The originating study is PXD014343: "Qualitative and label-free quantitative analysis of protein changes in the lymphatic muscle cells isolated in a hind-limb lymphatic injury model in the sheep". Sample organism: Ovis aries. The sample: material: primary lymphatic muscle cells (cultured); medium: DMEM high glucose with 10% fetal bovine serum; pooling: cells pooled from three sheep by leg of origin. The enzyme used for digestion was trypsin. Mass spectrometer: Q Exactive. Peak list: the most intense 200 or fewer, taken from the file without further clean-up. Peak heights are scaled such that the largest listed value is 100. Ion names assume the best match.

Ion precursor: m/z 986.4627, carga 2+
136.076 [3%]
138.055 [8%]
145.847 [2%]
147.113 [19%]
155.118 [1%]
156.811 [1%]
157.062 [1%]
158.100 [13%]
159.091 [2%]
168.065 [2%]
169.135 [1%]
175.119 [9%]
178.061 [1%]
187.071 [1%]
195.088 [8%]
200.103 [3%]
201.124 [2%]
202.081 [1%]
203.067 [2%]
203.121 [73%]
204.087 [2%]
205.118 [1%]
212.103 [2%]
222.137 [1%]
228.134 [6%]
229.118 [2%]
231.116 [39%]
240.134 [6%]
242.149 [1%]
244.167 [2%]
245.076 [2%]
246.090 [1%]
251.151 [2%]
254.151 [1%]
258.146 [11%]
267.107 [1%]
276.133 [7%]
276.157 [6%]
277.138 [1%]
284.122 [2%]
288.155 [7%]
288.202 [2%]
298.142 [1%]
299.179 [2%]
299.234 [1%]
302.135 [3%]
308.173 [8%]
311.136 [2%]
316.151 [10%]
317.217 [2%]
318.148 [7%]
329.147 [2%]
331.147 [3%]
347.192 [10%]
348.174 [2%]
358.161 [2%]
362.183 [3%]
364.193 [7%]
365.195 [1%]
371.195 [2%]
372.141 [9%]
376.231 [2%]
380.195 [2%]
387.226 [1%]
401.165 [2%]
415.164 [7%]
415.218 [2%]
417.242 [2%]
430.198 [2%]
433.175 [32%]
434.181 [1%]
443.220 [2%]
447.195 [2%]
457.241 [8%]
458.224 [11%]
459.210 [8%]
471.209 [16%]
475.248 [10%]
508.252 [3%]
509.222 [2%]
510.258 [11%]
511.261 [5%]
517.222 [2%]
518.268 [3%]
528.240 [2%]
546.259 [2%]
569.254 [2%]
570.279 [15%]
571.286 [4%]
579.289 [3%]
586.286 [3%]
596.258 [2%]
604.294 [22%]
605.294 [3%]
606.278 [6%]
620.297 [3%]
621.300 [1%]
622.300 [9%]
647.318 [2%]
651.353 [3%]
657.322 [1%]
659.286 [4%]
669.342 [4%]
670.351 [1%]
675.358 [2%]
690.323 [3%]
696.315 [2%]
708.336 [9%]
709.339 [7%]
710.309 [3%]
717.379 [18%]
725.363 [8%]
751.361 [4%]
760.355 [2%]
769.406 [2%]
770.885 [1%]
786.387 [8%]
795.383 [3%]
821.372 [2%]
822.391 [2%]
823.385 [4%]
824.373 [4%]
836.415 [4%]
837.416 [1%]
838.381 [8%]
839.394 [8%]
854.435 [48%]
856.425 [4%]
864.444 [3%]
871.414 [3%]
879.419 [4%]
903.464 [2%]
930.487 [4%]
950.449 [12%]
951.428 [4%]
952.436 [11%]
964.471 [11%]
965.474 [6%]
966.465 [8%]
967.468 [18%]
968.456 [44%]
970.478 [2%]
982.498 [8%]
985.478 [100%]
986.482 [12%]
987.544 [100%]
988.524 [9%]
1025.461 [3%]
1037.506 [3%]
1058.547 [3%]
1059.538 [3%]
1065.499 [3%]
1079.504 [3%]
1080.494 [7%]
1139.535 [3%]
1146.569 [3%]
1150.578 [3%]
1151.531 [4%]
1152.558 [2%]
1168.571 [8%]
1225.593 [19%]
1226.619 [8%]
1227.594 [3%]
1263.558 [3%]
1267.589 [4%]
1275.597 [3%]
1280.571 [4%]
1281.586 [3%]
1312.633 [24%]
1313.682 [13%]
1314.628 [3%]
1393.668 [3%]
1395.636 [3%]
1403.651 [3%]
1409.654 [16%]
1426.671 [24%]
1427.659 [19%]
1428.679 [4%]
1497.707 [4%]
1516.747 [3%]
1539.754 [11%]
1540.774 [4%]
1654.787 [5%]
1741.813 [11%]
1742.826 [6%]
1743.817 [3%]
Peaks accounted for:
147.113	y1
159.091	immonium W
200.103	QA internal
201.124	DI-28 internal
202.081	NS internal
203.067	SD internal
203.121	a2
228.134	IN internal
229.118	DI internal
231.116	b2
251.151	HL internal
258.146	y2-18
276.157	y2
284.122	VSD-18 internal
298.142	SDI-18 internal
302.135	VSD internal
311.136	EQA-18 internal
316.151	SDI internal
318.148	b3
329.147	EQA internal
347.192	y3
362.183	HLE-18 internal
371.195	LEQ internal
380.195	HLE internal
415.164	b4-18
415.218	VSDI internal
433.175	b4
434.181	b4 13C
457.241	y4-18
458.224	y4-17
475.248	y4
508.252	QHLE internal
509.222	GWQH internal
518.268	a5
546.259	b5
586.286	y5-18
604.294	y5
605.294	y5 13C
717.379	y6
854.435	y7
871.414	y15^2+
982.498	y8
1168.571	y9
1225.593	y10
1312.633	y11
1409.654	y12-17
1426.671	y12
1539.754	y13
1654.787	y14
1741.813	y15
1742.826	y15 13C
1743.817	y15 13C2
Call: MVSDINSGWQHLEQAEK
Reliability: confident
Mods: none
Formula: C84H130N24O29S
Monoisotopic mass: 1970.9156 Da
Error: -2.4 ppm
Share of listed intensity explained: 39%
Cleavages seen: 15 of 16